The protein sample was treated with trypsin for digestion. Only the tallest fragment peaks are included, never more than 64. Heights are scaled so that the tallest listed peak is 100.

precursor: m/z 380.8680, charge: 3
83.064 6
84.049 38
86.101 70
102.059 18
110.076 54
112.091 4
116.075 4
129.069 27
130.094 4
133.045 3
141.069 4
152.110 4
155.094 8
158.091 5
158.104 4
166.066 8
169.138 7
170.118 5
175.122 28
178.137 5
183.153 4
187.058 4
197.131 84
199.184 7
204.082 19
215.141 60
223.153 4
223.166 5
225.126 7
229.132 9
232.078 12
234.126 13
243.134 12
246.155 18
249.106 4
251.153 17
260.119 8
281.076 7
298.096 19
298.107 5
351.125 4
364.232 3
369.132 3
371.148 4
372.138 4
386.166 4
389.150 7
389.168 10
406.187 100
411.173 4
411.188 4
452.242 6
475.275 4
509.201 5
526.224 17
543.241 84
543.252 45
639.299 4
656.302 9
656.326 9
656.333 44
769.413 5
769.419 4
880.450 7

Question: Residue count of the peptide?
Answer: 9 amino acid residues.

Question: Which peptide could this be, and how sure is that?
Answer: {"EIEIIHC[Carbamidomethyl]AR": "almost certain"}

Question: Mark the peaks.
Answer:
158.091 → y1-17
175.122 → y1
215.141 → a2
225.126 → b2-18
229.132 → y2-17
243.134 → b2
246.155 → y2
364.232 → int(IIH)
369.132 → int(HC[Carbamidomethyl]A)
406.187 → y3
526.224 → y4-17
543.241 → y4
639.299 → y5-17
656.333 → y5
769.413 → y6
880.450 → y7-18

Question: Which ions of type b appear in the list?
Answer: b2.

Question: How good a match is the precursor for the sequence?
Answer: The error is +5.6 ppm relative to the theoretical m/z of 380.8659.

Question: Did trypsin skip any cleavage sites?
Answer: Missed sites: 0.